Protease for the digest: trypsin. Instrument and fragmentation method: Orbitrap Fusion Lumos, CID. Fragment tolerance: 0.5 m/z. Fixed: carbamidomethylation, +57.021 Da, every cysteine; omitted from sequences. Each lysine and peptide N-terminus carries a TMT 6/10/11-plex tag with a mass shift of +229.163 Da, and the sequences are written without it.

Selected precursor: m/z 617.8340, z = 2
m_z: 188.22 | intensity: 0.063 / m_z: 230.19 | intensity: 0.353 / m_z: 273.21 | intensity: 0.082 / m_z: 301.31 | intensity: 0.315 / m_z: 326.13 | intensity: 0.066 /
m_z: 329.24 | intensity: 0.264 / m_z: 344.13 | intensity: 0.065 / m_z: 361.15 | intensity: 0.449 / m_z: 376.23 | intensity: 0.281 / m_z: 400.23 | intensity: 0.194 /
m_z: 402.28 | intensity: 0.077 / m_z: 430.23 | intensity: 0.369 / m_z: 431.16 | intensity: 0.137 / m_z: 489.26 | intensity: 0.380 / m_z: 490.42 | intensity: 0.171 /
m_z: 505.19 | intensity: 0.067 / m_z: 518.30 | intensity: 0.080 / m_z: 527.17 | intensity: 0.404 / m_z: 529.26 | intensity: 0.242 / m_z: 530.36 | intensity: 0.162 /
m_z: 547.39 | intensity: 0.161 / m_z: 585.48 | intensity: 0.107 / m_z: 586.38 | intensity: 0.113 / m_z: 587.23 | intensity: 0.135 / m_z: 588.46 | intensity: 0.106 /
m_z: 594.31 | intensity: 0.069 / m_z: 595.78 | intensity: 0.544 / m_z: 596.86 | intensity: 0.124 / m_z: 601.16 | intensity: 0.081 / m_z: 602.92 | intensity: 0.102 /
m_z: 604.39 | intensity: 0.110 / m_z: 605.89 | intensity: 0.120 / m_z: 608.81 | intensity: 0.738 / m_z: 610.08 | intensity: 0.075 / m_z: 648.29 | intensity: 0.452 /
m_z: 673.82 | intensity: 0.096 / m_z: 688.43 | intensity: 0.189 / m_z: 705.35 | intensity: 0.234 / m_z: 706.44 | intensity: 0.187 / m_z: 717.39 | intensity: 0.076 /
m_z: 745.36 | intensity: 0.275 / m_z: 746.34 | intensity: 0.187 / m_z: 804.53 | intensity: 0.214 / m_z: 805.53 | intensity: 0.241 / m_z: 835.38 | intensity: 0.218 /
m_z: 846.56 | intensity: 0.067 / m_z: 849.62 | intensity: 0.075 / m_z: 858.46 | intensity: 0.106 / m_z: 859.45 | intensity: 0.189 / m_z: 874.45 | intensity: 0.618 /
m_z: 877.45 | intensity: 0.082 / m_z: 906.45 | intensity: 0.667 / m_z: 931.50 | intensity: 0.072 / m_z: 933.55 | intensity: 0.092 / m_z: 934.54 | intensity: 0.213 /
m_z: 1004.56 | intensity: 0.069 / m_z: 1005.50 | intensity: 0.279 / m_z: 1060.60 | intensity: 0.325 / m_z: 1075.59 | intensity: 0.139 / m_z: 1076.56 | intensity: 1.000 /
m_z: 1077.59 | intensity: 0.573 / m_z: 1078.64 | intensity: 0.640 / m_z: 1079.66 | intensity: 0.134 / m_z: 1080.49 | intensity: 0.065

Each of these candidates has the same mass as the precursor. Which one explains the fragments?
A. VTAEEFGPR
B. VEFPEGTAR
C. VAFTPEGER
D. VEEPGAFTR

Candidate C. Matched b and y ion counts: 5 for A, 3 for B, 14 for C and 5 for D.

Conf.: 0.99
Explained peaks: a1 = 301.31; b1 = 329.24; y3-NH3 = 344.13; y3 = 361.15; b2 = 400.23; b3-H2O = 529.26; b3 = 547.39; y5 = 587.23; prec-H2O 2+ = 608.81; b4 = 648.29; y6 = 688.43; a5 = 717.39; b5 = 745.36; y7 = 835.38; a6 = 846.56; b6 = 874.45; y8 = 906.45; b7 = 931.50; b8 = 1060.60